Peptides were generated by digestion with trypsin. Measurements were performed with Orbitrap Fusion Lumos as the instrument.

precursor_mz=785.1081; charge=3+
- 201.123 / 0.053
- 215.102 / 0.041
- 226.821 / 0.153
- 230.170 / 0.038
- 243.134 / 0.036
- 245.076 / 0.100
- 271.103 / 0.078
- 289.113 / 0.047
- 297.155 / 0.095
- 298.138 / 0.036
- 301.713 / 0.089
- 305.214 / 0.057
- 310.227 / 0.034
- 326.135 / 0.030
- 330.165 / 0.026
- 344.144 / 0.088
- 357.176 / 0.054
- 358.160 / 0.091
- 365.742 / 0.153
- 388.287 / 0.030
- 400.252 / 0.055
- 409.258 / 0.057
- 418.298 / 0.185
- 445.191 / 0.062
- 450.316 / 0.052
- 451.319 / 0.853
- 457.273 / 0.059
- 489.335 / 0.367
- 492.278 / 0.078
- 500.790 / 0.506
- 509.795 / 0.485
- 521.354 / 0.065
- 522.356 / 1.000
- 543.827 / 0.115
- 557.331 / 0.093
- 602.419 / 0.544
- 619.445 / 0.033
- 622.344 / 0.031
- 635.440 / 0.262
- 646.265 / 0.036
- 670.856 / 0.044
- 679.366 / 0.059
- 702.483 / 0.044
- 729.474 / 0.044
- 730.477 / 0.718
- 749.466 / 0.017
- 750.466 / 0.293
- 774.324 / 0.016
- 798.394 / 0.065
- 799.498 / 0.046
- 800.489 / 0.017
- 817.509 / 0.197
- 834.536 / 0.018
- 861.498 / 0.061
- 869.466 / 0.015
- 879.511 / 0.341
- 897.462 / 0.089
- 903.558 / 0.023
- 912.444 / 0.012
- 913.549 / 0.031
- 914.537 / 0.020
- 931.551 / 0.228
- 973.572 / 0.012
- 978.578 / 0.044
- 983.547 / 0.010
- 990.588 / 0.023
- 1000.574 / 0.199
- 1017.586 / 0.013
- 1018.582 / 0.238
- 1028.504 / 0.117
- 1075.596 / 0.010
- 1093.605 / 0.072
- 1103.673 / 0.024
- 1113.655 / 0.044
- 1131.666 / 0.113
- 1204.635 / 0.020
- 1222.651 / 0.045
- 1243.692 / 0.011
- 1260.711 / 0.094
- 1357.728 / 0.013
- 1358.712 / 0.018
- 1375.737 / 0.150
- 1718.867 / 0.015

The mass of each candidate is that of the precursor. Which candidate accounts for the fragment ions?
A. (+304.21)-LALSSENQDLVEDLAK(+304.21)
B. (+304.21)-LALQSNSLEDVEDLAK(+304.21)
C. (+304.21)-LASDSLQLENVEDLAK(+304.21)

Option: B; peptide: (+304.21)-LALQSNSLEDVEDLAK(+304.21).

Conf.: confident
Explained peaks: 451.319 y1, 522.356 y2, 635.440 y3, 750.466 y4, 879.511 y5, 978.578 y6, 1093.605 y7, 1222.651 y8, 418.298 b1, 489.335 b2, 602.419 b3, 730.477 b4, 817.509 b5, 931.551 b6, 1018.582 b7, 1131.666 b8, 1260.711 b9, 1375.737 b10, 1718.867 b13, 861.498 y5-H2O, 1075.596 y7-H2O, 1204.635 y8-H2O, 799.498 b5-H2O, 800.489 b5-NH3, 913.549 b6-H2O, 1000.574 b7-H2O, 1113.655 b8-H2O, 1243.692 b9-NH3, 1357.728 b10-H2O, 1358.712 b10-NH3, 702.483 a4, 903.558 a6, 990.588 a7, 1103.673 a8, 201.123 SL internal, 215.102 DV internal, 243.134 LE internal, 245.076 ED internal, 271.103 SNS-H2O internal, 289.113 SNS internal, 326.135 EDV-H2O internal, 330.165 SLE internal, 344.144 EDV internal, 358.160 LED internal, 445.191 SLED internal, 305.214 cleaved tag